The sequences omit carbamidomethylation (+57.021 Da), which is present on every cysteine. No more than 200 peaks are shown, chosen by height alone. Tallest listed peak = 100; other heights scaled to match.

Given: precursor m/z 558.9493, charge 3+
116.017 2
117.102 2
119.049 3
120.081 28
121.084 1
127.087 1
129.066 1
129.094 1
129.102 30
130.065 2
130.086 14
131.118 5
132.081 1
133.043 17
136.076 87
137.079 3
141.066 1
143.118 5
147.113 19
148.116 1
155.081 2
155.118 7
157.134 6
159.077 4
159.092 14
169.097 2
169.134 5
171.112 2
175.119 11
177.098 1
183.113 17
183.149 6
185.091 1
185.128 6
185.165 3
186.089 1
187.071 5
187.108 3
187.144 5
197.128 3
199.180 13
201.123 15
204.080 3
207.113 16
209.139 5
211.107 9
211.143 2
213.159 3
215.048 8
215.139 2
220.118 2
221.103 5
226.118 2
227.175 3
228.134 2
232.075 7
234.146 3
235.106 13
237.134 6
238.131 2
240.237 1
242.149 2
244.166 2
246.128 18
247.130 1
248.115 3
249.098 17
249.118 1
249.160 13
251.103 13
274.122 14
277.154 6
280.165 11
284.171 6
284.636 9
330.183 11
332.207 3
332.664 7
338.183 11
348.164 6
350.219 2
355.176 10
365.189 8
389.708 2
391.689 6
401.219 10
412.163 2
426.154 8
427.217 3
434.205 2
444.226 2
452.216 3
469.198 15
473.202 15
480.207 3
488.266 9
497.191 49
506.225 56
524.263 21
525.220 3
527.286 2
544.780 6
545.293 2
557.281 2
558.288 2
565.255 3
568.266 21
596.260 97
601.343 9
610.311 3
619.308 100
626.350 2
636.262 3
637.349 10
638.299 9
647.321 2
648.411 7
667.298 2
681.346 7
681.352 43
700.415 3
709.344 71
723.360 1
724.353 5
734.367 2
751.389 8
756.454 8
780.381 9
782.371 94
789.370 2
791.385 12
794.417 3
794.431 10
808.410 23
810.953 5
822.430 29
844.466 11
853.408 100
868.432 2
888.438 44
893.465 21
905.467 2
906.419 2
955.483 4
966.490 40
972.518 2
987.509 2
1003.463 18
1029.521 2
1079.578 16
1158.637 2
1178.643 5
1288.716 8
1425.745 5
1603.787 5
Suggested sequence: ACQHVILAYLN[Ammonia-loss]FDK (prob. 70%)
Observed mass: 1673.826 Da
Marked peaks:
imm(F) 120.081
imm(F) M+1 121.084
y1-H2O 129.102
y1-NH3 130.086
imm(C(cam)) 133.043
imm(Y) 136.076
imm(Y) M+1 137.079
y1 147.113
y1 M+1 148.116
int. LA-CO 157.134
int. LN[Ammonia-loss]-CO 183.113
int. LA 185.128
int. VI-CO 185.165
int. IL-CO 199.180
a2 204.080
int. AY-CO 207.113
int. HV-CO 209.139
int. LN[Ammonia-loss] 211.107
int. VI 213.159
int. IL 227.175
b2 232.075
int. AY 235.106
int. HV 237.134
b4^2 249.098
int. YL-CO 249.160
int. YL 277.154
int. HVI 350.219
b6^2 355.176
y6^2 391.689
int. CQH 426.154
a4 469.198
int. LN[Ammonia-loss]FD 473.202
b4 497.191
y4 506.225
int. CQHV 525.220
a5 568.266
b5 596.260
y5 619.308
a6 681.352
b6 709.344
y6 782.371
a7 794.431
b7 822.430
y7 853.408
b8 893.465
y8 966.490
y9 1079.578
y10 1178.643
y12-H2O 1425.745
y13 1603.787

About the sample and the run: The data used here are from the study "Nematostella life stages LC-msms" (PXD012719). In terms of species, the sample is from Nematostella vectensis. Digestion was done with trypsin. The spectra were recorded on Q Exactive. Fragments with a clear isotope pattern were recalculated as singly charged ions.